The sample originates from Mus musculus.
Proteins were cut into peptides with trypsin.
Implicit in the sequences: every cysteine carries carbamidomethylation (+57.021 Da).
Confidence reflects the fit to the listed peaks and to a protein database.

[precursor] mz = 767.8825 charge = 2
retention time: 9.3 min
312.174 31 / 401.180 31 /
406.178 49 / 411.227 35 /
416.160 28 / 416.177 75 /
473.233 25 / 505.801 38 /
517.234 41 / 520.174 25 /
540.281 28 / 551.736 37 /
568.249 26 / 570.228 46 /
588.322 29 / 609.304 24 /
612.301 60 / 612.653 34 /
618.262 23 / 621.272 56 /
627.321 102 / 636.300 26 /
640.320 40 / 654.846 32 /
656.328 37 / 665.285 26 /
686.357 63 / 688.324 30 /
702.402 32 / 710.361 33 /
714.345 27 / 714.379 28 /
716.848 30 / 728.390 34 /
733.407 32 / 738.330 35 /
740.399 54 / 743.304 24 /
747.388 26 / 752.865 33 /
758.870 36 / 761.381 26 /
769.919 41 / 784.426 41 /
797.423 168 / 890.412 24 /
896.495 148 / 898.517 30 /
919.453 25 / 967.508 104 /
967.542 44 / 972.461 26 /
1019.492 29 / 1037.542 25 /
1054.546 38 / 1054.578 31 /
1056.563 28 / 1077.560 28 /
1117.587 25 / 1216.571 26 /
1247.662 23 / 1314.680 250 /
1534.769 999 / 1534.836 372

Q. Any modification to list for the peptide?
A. No reportable modification.

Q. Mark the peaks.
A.
| m/z | ion |
|---|---|
| 312.174 | y2 +HR |
| 540.281 | y4 +VE |
| 627.321 | y5 +S |
| 740.399 | y6 +L |
| 797.423 | y7 +G |
| 896.495 | y8 +V |
| 967.542 | y9 +A |
| 1054.578 | y10 +S |
| 1314.680 | y12 +PY |
| 686.357 | y13(2+) +G |
| 568.249 | b5 |
| 609.304 | y5-18 |
| 1037.542 | y10-17 |
| 621.272 | b6-18 |
| 758.870 | precursor-18(2+) |
| 1534.769 | precursor |

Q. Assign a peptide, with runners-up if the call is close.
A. YGPYSAVGLSVEHR
Estimated probability: 99%
Probable co-eluting peptide: TGQEVVFVAEPDNK (2+, m/z 766.88): b4 416.177, y4 473.233, b7 761.381, y8 919.453, y10 1117.587